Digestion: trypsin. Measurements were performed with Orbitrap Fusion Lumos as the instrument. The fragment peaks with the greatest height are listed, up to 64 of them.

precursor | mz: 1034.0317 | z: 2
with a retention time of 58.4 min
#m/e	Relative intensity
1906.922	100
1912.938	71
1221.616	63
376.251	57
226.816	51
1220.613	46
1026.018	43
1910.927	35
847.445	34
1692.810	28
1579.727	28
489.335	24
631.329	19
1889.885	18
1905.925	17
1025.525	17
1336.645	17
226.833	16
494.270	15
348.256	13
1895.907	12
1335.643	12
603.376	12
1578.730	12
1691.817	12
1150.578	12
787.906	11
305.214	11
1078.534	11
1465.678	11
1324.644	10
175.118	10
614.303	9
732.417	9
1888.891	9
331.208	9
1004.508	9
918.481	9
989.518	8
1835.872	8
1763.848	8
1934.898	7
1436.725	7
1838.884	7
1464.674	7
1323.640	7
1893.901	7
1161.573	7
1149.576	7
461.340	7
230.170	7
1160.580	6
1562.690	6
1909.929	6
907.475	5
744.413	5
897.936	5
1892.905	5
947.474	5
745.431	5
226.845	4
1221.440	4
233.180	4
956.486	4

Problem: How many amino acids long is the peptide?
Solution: The peptide is 16 residues long.

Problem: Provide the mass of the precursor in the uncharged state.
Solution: Subtract 1.00728 from the m/z and multiply the result by 2: 2066.049 Da.

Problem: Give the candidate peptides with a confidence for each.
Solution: (+304.21)-AINEDAAGNYIHYGVR
Confidence: near certain, 99%

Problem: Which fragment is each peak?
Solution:
1221.616: y11+ isotope
376.251: b1+
1220.613: y11+
847.445: b5+
489.335: b2+
631.329: y5+
1025.525: p-NH3++
1336.645: y12+ isotope
494.270: y4+
348.256: a1+
1335.643: y12+
603.376: b3+
1578.730: y14+
1691.817: y15+
305.214: whole tag
1078.534: y9+
1465.678: y13+ isotope
1324.644: b10+ isotope
175.118: y1+
614.303: y5-NH3+
732.417: b4+
331.208: y3+
918.481: b6+
989.518: b7+
1436.725: b11+
1464.674: y13+
1323.640: b10+
1149.576: y10+
461.340: a2+
1160.580: b9+
907.475: y7+
744.413: y6+

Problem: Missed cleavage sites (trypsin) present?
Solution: None present.